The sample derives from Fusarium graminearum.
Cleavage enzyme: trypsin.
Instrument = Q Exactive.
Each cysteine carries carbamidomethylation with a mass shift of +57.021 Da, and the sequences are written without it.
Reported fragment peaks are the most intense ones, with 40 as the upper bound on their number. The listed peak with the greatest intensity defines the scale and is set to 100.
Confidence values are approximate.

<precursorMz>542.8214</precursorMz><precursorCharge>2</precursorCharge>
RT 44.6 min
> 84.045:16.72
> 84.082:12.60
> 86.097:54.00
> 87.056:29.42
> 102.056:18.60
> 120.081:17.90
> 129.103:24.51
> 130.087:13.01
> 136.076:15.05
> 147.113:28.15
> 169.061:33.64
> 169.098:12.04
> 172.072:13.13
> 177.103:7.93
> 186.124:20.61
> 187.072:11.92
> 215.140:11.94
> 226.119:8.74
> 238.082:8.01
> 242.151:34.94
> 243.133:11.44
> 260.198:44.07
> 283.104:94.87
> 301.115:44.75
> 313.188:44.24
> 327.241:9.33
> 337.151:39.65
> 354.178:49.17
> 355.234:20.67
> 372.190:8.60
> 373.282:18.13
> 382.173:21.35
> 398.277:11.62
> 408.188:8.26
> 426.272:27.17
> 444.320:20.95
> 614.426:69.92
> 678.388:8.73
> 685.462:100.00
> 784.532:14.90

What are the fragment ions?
{"y1 +K": 147.113, "y2 +L": 260.198, "y3 +I": 373.282, "y4 +A": 444.320, "y6 +GL": 614.426, "y7 +A": 685.462, "y8 +V": 784.532, "b2 +EG": 187.072, "b3 +N": 301.115, "y1-H2O": 129.103, "y1-NH3": 130.087, "b2-H2O": 169.061, "b3-H2O": 283.104, "b4-H2O": 382.173, "a1": 102.056, "internal-GN": 172.072, "internal-AGL": 242.151, "internal-AGLA": 313.188, "internal-GLAI": 355.234, "E-H2O immonium": 84.045, "K-NH3 immonium": 84.082, "L/I immonium": 86.097, "N immonium": 87.056}

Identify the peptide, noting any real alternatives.
EGNVAGLAILK 99%

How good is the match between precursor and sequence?
We calculate m/z 542.8217, so the error is -0.5 ppm.

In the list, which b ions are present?
b2 and b3.